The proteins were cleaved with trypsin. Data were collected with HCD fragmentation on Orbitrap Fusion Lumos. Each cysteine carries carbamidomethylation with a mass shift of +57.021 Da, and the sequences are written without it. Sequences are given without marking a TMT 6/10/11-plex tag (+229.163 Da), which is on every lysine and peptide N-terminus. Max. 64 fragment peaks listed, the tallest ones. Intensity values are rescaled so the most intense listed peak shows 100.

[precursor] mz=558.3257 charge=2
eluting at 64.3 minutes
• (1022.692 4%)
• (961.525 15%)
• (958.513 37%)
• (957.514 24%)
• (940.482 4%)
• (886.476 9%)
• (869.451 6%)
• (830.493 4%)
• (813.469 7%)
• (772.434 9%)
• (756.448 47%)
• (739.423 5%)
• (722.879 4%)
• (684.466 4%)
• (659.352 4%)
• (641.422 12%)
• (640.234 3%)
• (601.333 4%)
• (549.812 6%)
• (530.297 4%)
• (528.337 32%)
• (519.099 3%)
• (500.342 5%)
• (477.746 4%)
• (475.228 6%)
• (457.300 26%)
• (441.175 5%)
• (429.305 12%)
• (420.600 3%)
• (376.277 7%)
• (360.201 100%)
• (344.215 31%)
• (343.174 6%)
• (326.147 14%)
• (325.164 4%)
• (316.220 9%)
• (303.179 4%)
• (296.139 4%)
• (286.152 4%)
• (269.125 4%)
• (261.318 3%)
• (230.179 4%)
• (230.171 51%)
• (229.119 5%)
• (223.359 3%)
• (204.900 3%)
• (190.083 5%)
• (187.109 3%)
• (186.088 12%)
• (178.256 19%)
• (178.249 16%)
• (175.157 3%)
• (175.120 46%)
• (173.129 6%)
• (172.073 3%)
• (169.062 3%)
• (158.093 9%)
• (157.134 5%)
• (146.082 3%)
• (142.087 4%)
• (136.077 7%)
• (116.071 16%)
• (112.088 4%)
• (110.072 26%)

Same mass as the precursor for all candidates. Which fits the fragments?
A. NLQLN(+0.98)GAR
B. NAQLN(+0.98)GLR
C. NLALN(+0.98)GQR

Answer: C

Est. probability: 0.99
Peak labels:
immonium R-NH3	112.09
y(1)-NH3	158.09
y(1)	175.12
GQ internal	186.09
LN(+0.98) internal	229.12
intact tag	230.17
y(2)-NH3	286.15
y(2)	303.18
a(1)	316.22
y(3)-NH3	343.17
b(1)	344.22
y(3)	360.20
a(2)	429.31
b(2)	457.30
y(4)	475.23
a(3)	500.34
b(3)	528.34
precursor-NH3++	549.81
b(4)	641.42
y(6)	659.35
b(5)-NH3	739.42
b(5)	756.45
y(7)	772.43
b(6)	813.47